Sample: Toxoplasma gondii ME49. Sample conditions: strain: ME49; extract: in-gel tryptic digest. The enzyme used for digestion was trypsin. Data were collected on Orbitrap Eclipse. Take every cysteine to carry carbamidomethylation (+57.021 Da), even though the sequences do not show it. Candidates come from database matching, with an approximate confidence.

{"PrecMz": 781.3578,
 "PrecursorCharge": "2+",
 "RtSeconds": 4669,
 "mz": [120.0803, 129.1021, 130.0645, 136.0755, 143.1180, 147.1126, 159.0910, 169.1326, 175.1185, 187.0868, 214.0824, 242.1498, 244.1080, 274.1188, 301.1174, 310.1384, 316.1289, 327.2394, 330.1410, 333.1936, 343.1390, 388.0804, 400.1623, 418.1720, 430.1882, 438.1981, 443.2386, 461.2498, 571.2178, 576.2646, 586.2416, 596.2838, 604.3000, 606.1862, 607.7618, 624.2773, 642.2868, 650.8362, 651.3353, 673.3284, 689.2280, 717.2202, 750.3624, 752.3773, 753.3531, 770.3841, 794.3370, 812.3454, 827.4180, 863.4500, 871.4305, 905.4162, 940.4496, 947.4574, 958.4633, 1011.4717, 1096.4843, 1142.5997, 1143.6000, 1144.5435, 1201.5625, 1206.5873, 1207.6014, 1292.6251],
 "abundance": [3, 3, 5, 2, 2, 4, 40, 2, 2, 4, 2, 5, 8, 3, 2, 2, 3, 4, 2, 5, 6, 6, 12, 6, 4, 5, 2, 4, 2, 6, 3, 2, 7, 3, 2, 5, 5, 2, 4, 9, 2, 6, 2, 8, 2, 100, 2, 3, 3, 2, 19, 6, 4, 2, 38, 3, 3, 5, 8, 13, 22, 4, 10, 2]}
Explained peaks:
129.10	y1-H2O
147.11	y1
159.09	imm W
244.11	internal WG
274.12	internal SW
310.14	internal PPD
333.19	y2
343.14	b3-H2O
400.16	b4-H2O
418.17	b4
430.19	internal WGW
438.20	internal PPDQ
443.24	y3-H2O
461.25	y3
586.24	b5-H2O
624.28	internal PPDQW
673.33	y5
752.38	y6-H2O
753.35	y6-NH3
770.38	y6
871.43	y7
940.45	y8-H2O
958.46	y8
1144.54	y9
1201.56	y10
Proposed sequence: SSWGWSTPPDQWK, almost certain
Modifications: none; Calculated mass: 1560.6997 Da; Error: +0.8 ppm; Bonds covered: 9 of 12; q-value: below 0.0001; Source protein: MIR domain-containing protein (TGME49_228630, S8GFY7); Location: 291-303; Order not fixed by the main ion series: S1-W3, P9-D10